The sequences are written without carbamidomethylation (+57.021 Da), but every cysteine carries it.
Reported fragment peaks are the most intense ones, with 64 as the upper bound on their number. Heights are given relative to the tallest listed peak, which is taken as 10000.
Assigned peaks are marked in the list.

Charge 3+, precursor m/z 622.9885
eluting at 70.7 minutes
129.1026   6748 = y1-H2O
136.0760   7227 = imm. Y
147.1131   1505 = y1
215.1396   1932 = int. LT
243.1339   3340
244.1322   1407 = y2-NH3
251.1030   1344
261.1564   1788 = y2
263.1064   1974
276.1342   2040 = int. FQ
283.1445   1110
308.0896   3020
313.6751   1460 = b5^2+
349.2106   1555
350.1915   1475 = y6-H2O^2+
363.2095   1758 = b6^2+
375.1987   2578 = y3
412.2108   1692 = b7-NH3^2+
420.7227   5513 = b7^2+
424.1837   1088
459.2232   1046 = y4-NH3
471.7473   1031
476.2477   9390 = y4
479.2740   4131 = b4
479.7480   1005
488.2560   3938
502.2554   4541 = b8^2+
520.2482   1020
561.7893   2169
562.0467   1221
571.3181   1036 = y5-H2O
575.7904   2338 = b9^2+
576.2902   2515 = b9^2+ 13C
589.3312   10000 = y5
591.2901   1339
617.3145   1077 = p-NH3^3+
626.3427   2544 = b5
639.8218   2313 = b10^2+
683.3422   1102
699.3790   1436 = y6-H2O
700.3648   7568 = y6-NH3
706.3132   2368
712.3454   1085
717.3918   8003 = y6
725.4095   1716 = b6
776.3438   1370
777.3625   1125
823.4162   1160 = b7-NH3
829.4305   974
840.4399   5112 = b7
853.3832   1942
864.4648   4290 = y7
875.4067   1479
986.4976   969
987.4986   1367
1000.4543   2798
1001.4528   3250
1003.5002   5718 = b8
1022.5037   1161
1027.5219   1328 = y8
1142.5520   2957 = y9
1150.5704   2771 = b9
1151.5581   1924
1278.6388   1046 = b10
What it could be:
- KVNHFVDYFQLTNNK [secure, 99%]
Mods: none | Calculated mass: 1865.9424 Da | Mass error: +0.7 ppm | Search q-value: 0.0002 | Protein: Hemelipoglycoprotein, putative (IscW_ISCW021709, B7Q406) | Protein's organism: Ixodes scapularis | Order not fixed by the main ion series: K1-H4

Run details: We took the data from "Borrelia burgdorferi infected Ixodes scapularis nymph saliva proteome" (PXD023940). Sample conditions: organism: Ixodes scapularis; material: saliva. The peptides result from digestion with trypsin. For these measurements the instrument was Q Exactive.